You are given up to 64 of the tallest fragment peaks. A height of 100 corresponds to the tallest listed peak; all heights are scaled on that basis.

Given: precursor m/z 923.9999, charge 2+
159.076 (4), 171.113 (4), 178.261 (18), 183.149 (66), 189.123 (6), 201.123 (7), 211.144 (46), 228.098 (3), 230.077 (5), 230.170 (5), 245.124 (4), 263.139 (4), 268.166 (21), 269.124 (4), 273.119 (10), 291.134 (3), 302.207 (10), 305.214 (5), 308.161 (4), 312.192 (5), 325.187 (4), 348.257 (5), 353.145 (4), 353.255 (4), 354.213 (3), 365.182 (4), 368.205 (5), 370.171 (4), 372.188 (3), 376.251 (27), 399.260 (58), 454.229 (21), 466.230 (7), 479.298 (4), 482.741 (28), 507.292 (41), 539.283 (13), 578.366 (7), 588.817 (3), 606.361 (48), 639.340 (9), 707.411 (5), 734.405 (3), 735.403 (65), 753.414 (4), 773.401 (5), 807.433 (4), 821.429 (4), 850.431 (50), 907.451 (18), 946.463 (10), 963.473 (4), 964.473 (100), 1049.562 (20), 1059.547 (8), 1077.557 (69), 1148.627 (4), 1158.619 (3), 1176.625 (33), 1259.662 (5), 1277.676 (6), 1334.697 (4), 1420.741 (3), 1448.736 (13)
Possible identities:
1) (tmtpro)-AMVEN(deam)GGLVTGNPLGI - firm, 99%
Modifications: a TMTpro tag on the N-terminus and deamidation on N5
Theoretical neutral mass: 1845.9831 Da
Error: +1.2 ppm
Share of listed intensity explained: 83%
Bond coverage: 14 of 15
Protein match: Very long-chain specific acyl-CoA dehydrogenase, mitochondrial (Acadvl, P50544)
Protein positions: 641-656
Taxon: Mus musculus
Precursor neutral mass: 1845.985 Da
Residues whose order the peaks leave open: G15-I16
Assigned peaks: {"189.123": "y2", "302.207": "y3", "399.260": "y4", "376.251": "b1", "507.292": "b2", "606.361": "b3", "735.403": "b4", "850.431": "b5", "907.451": "b6", "964.473": "b7", "1077.557": "b8", "1176.625": "b9", "1277.676": "b10", "1334.697": "b11", "1448.736": "b12", "171.113": "y2-H2O", "753.414": "y8-NH3", "946.463": "b7-H2O", "1059.547": "b8-H2O", "1158.619": "b9-H2O", "1259.662": "b10-H2O", "348.257": "a1", "479.298": "a2", "578.366": "a3", "707.411": "a4", "1049.562": "a8", "1148.627": "a9", "1420.741": "a12", "159.076": "internal TG", "183.149": "internal PL-CO", "201.123": "internal VT", "211.144": "internal PL", "230.077": "internal N(deam)GG", "268.166": "internal PLG", "269.124": "internal GNP", "273.119": "internal TGN", "325.187": "internal NPL", "370.171": "internal TGNP", "372.188": "internal VTGN", "305.214": "tag ion"}

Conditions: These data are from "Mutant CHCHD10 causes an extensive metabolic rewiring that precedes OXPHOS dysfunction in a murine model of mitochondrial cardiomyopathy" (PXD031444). The analysed material came from Mus musculus. The study asks how mutant CHCHD10 drives metabolic rewiring and the mitochondrial integrated stress response in the heart before bioenergetic failure. Heart tissue from CHCHD10 knock-in mutant mice and wild-type controls was profiled by proteomics. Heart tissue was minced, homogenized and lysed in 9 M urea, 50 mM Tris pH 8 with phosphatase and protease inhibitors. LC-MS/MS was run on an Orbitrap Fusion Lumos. Experimental condition: material: heart. Proteins were proteolysed with trypsin. Which instrument and fragmentation? Orbitrap Fusion Lumos and HCD.